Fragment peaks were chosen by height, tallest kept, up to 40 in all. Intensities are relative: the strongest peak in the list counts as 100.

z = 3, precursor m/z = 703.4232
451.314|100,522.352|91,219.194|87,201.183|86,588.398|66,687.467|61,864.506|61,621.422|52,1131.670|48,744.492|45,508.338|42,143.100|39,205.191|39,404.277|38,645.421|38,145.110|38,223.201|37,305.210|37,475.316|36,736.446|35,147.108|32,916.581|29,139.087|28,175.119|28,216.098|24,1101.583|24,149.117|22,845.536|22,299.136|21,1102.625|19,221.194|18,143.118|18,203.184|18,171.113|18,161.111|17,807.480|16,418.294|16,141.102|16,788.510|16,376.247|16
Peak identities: 305.210 -> intact tag | 376.247 -> b1 | 451.314 -> y1 | 508.338 -> y2 | 621.422 -> y3 | 645.421 -> b4 | 744.492 -> b5
Call: (+304.21)-AIGVVVATAGNTEIGK(+304.21) [0.90]
PTMs: an iTRAQ 8-plex tag on the N-terminus and an iTRAQ 8-plex tag on K16
Elemental formula: C79[13C]14H162N24[15N]2O28
Precursor error: +0.7 ppm
Share of listed intensity explained: 22%
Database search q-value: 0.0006
Observed mass: 2107.248 Da
Order not shown by the fragments: I2-V4, V6-E13

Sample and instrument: The analysed material came from Acanthochromis polyacanthus. Conditions of this sample: material: whole brain; time: juvenile, 5 weeks old; extract: protein, tryptic peptides, SCX fractionated; mixed channels: control and elevated CO2 (short-term, long-term, inter-generational) for sensitive and tolerant parental phenotypes. The proteins were cleaved with trypsin. The peptides were measured on Q Exactive HF.